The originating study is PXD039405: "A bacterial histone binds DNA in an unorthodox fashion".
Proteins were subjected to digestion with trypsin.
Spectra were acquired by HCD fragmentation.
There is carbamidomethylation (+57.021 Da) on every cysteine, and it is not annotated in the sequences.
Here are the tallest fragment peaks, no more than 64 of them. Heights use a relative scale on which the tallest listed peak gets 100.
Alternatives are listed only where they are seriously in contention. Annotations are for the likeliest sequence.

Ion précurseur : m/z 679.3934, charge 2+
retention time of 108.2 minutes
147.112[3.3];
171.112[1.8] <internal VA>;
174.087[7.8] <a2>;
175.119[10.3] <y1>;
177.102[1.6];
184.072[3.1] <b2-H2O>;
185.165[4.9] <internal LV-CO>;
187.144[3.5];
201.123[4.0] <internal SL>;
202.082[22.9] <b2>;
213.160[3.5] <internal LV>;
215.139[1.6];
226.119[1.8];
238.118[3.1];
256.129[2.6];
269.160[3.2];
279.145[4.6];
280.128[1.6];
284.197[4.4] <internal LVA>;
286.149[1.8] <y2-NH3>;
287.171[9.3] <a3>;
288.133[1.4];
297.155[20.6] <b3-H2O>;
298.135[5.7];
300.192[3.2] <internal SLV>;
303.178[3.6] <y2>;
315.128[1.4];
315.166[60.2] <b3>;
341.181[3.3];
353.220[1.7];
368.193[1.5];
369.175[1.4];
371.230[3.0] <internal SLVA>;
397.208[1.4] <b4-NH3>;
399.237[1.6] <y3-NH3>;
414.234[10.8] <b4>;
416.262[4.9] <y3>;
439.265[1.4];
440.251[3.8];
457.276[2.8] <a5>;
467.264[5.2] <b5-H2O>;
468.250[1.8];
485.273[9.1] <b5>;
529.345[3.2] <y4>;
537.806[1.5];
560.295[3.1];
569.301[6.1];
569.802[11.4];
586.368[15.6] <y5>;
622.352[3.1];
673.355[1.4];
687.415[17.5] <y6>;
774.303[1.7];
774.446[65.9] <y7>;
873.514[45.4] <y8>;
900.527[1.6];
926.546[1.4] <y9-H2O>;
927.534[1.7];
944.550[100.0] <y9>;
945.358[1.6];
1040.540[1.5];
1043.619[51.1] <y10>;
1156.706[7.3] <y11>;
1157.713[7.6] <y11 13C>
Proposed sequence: NSLVAVSTGLLQR (0.99)
Modifications: none
Calculated mass: 1356.7725 Da
Explained intensity: 86%
Backbone bonds with an ion: 11 of 12
Source protein: Protease HtpX homolog (htpX, Q6MNG9)
Precursor neutral mass: 1356.772 Da
Residues whose order the peaks leave open: N1-S2